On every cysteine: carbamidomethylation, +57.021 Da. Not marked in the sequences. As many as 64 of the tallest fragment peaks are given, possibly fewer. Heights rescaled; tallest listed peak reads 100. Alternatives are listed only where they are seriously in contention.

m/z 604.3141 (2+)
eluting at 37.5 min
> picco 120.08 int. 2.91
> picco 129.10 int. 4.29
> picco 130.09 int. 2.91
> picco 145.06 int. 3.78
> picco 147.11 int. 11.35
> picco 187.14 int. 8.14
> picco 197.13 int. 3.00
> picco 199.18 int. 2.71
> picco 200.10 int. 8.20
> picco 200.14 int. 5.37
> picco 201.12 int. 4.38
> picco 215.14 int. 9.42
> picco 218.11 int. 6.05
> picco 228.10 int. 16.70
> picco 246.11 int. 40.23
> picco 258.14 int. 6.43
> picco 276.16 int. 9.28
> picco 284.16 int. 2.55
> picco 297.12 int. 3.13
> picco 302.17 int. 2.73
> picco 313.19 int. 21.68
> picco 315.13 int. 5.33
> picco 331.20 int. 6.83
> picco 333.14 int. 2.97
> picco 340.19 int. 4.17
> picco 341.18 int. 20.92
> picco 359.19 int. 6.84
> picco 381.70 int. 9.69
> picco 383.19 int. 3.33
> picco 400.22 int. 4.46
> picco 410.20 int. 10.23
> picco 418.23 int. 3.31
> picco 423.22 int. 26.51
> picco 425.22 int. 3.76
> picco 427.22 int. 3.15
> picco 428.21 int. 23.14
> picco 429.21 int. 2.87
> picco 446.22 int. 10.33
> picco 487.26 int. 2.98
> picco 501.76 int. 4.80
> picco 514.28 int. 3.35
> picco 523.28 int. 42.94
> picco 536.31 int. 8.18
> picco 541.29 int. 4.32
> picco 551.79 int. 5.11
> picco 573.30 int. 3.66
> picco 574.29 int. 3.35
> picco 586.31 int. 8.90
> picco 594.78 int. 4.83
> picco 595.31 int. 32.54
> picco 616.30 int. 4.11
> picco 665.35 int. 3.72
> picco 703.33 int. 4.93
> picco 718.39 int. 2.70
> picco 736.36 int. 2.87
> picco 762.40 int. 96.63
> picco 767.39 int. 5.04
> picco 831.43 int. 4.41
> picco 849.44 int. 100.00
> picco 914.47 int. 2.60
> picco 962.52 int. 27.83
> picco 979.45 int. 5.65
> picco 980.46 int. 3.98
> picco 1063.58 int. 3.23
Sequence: SGTLSPEIFEK (prob. 99%)
Elemental formula: C54H86N12O19
Assignments:
* 120.08 = immonium F
* 129.10 = y1-H2O
* 130.09 = y1-NH3
* 145.06 = b2
* 147.11 = y1
* 187.14 = internal TL-CO
* 197.13 = internal TL-H2O
* 201.12 = internal LS
* 215.14 = internal TL
* 218.11 = a3
* 228.10 = b3-H2O
* 246.11 = b3
* 258.14 = y2-H2O
* 276.16 = y2
* 284.16 = internal TLS-H2O
* 302.17 = internal TLS
* 331.20 = a4
* 340.19 = internal PEI
* 341.18 = b4-H2O
* 359.19 = b4
* 381.70 = y6++
* 418.23 = a5
* 423.22 = y3
* 425.22 = y7++
* 427.22 = internal LSPE
* 428.21 = b5-H2O
* 446.22 = b5
* 487.26 = internal PEIF
* 523.28 = y9-H2O++
* 536.31 = y4
* 551.79 = y10-H2O++
* 595.31 = precursor-H2O++
* 616.30 = internal PEIFE
* 665.35 = y5
* 762.40 = y6
* 767.39 = b8-H2O
* 849.44 = y7
* 914.47 = b9-H2O
* 962.52 = y8
* 1063.58 = y9

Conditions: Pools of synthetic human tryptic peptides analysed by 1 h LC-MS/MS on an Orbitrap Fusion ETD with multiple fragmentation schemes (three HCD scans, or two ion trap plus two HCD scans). Recorded for this sample: run type: standard. Which fragmentation method? HCD. The sample consists of synthetic peptides.